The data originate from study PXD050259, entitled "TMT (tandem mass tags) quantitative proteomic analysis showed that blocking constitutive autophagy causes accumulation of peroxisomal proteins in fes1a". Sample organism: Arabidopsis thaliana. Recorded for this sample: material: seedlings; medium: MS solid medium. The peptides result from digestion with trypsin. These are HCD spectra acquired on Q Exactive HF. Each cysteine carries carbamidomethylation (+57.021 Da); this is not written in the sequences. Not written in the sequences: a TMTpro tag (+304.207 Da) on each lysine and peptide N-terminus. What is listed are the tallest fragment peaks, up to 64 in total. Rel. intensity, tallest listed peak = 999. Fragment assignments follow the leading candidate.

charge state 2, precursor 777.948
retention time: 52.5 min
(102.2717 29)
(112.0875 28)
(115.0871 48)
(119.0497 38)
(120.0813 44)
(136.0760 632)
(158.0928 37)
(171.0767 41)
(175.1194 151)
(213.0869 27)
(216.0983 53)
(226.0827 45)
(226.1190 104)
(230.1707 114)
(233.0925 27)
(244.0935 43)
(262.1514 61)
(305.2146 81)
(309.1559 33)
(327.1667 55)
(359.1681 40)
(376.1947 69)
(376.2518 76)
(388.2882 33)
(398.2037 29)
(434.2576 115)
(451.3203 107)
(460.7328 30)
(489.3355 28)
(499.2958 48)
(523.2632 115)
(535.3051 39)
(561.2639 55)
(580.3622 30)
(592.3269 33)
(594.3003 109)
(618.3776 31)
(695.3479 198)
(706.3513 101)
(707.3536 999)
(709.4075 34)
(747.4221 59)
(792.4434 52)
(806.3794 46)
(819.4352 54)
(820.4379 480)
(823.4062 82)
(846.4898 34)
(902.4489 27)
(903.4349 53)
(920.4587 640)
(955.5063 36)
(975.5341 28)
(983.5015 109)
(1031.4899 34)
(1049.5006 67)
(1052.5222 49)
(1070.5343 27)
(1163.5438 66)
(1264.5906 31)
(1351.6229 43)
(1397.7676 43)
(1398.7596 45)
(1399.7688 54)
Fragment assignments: 451.3203 (y1+ +K) | 580.3622 (y2+ +E) | 709.4075 (y3+ +E) | 376.2518 (b1+ +A) | 489.3355 (b2+ +I) | 618.3776 (b3+ +E) | 747.4221 (b4+ +E) | 846.4898 (b5+ +V) | 975.5341 (b6+ +E) | 305.2146 (whole tag)
Match: AIEEVEEK
ID confidence: fairly high
Alternative assignments: none in contention
PTMs: only the fixed ones; Molecular formula: C56[13C]14H117N11[15N]4O23; Calculated mass: 1553.8798 Da; Bonds covered: 7 of 7; Observed mass: 1553.881 Da; Order taken from the database: none
Probable second peptide in the scan: ETGDIYSTNEPQTAFNSR (3+, m/z 778.71): 175.1194 (y1+) | 262.1514 (y2+) | 376.1947 (y3+) | 523.2632 (y4+) | 535.3051 (b2+) | 592.3269 (b3+) | 594.3003 (y5+) | 695.3479 (y6+) | 707.3536 (b4+) | 820.4379 (b5+) | 823.4062 (y7+) | 920.4587 (y8+) | 983.5015 (b6+) | 1049.5006 (y9+) | 1070.5343 (b7+) | 1163.5438 (y10+) | 1264.5906 (y11+) | 1351.6229 (y12+)